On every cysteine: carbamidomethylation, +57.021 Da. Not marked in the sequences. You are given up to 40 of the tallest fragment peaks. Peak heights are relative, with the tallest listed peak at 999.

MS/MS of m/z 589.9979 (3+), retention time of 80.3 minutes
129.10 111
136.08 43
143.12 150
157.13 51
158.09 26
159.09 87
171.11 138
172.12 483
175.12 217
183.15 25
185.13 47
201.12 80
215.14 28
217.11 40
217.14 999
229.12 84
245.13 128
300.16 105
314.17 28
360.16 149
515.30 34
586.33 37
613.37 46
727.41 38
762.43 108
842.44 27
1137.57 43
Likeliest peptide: MIDLALLRDNPEIVR (90%)
Modifications: none
Formula: C77H134N22O23S
Theoretical neutral mass: 1766.9713 Da
Backbone bonds with an ion: 6 of 14
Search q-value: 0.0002
From protein: Serine--tRNA ligase (serS, A0AAD3X2E1)
Protein positions: 1-15
Neutral mass: 1766.972 Da
Matched peaks:
157.13 → int(LA-CO)
158.09 → y1-NH3
175.12 → y1
185.13 → int(LA)
201.12 → int(ID-CO)
217.14 → a2
229.12 → int(ID)
245.13 → b2
300.16 → int(DLA)
360.16 → b3
613.37 → y5
727.41 → y6
762.43 → y13²⁺
842.44 → y7

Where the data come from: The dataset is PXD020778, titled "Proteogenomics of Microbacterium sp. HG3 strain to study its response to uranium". This one is from Microbacterium sp. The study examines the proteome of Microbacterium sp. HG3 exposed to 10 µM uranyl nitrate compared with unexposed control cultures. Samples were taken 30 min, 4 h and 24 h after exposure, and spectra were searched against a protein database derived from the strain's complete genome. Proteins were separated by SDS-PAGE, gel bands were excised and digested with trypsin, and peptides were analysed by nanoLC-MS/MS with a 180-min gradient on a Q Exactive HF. The digest was prepared with trypsin. The instrument was Q Exactive HF.